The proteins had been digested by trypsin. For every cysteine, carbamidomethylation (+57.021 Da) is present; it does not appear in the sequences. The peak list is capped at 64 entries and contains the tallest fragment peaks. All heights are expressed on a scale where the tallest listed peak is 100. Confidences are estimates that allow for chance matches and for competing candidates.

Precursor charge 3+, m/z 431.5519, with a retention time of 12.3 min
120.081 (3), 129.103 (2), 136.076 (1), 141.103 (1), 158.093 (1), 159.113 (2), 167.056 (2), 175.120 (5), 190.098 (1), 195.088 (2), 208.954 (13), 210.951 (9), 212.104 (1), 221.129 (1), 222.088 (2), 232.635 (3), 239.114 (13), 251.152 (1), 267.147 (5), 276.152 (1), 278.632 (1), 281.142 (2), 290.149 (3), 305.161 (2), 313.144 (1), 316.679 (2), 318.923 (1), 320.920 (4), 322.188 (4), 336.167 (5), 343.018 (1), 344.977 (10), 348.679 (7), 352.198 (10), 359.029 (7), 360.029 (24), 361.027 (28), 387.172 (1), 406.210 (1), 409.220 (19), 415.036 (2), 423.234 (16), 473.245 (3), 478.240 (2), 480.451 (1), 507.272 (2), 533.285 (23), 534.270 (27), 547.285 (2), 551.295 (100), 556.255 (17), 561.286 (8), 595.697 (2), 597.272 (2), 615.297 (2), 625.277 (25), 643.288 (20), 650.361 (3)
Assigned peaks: {"175.120": "y1 +R", "322.188": "y2 +F", "423.234": "y3 +T", "551.295": "y4 +Q", "276.152": "y4^2+", "650.361": "y5 +V", "239.114": "b2 +TH", "352.198": "b3 +I", "409.220": "b4 +G", "556.255": "b5 +M[+15.9949]", "278.632": "b5^2+", "643.288": "b6 +S", "158.093": "y1-NH3", "305.161": "y2-NH3", "406.210": "y3-NH3", "533.285": "y4-H2O", "534.270": "y4-NH3", "267.147": "y4-H2O^2+", "316.679": "y5-H2O^2+", "625.277": "b6-H2O", "313.144": "b6-H2O^2+", "615.297": "a6", "251.152": "internal HI", "120.081": "F immonium"}
Likeliest peptide: THIGM[+15.9949]SVQTFR (confidence 99%)
Calculated monoisotopic mass: 1291.6343 Da
Precursor error: -0.3 ppm
Share of listed intensity explained: 66%
Bond coverage: 9 of 10
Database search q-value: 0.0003
Precursor neutral mass: 1291.634 Da
Order not shown by the fragments: T1-H2